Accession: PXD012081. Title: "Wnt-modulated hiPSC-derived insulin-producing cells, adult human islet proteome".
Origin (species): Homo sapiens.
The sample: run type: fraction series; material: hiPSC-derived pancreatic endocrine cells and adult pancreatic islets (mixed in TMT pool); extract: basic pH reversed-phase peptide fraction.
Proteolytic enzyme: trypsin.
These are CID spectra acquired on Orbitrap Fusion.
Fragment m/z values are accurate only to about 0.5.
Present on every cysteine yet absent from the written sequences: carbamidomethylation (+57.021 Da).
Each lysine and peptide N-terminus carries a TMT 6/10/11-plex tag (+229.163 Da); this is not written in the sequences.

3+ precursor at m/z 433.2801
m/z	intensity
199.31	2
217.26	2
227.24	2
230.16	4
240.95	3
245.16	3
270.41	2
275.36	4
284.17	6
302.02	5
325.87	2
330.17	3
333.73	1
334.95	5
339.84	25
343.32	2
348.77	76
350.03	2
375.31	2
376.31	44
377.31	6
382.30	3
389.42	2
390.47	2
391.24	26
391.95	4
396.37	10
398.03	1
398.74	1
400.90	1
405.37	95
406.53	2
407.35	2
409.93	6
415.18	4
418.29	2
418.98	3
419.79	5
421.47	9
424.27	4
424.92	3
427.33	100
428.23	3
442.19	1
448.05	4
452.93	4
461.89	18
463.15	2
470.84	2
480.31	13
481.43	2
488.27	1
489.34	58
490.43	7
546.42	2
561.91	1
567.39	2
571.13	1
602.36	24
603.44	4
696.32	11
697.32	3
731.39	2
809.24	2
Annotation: 376.31 y1, 489.34 y2, 245.16 y2²⁺, 602.36 y3, 409.93 y5²⁺, 343.32 b1, 480.31 b2, 567.39 b3, 284.17 b3²⁺, 696.32 b4, 348.77 b4²⁺, 405.37 b5²⁺, 461.89 b6²⁺, 339.84 b4-H2O²⁺, 396.37 b5-H2O²⁺, 427.33 precursor-H2O³⁺, 377.31 y1 13C, 481.43 b2 13C, 490.43 y2 13C, 603.44 y3 13C, 697.32 b4 13C
Peptide: IHSEILK - 80%; alternatively something else - 20%
Observed mass: 1296.818 Da